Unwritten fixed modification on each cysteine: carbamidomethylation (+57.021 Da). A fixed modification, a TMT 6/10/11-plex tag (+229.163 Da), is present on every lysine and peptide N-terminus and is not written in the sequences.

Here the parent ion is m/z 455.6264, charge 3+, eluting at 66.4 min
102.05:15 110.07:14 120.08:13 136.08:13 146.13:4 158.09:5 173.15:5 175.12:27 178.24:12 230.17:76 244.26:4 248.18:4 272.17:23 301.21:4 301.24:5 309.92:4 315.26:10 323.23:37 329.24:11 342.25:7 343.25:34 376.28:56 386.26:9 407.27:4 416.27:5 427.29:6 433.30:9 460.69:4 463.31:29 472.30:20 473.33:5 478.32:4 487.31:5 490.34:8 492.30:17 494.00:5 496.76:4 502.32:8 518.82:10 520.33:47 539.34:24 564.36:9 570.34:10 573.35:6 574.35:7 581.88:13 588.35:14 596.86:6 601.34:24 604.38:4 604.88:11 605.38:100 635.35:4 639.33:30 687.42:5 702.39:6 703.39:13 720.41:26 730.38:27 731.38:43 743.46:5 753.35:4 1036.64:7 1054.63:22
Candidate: VYLDKLR (confidence 95%)
Mods: only the fixed ones | Theoretical neutral mass: 1363.8593 Da | Backbone bonds with an ion: 6 of 6 | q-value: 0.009 | Observed mass: 1363.857 Da
Fragment assignments: 136.08 (imm(Y)), 158.09 (y1-NH3), 175.12 (y1), 230.17 (whole tag), 301.24 (a1), 323.23 (y3++), 329.24 (b1), 492.30 (b2), 518.82 (y6++), 539.34 (b5++), 605.38 (b3), 720.41 (b4), 743.46 (y4-NH3), 1036.64 (y6)

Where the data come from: The sample was obtained from Felis catus. Sample details: material: kidney cortex. Protease for the digest: trypsin. The data come from Orbitrap Fusion Lumos.